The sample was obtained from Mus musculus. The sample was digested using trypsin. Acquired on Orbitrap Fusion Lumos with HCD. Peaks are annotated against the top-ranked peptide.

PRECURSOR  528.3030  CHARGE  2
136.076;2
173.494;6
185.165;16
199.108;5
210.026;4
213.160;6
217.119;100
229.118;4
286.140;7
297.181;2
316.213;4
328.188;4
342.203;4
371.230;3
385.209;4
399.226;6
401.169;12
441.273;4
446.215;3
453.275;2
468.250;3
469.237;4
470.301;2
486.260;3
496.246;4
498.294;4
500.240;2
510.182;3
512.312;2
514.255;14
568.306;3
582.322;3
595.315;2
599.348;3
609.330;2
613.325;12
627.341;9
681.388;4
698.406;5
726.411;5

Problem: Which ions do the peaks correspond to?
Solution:
185.17 a2
199.11 y2-H2O
213.16 b2
217.12 y2
229.12 internal-ID
286.14 internal-IDG
328.19 b3
342.20 internal-LDL
385.21 b4
399.23 internal-IDGL
401.17 internal-DGLD
470.30 a5
498.29 b5
595.32 b6-H2O
613.33 b6
698.41 a7
726.41 b7

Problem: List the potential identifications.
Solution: VIDGLDLLPT
Assignment confidence: near certain, 99%

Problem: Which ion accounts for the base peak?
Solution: m/z 217.119, ion y2, the last 2 residues (PT), charge 1+.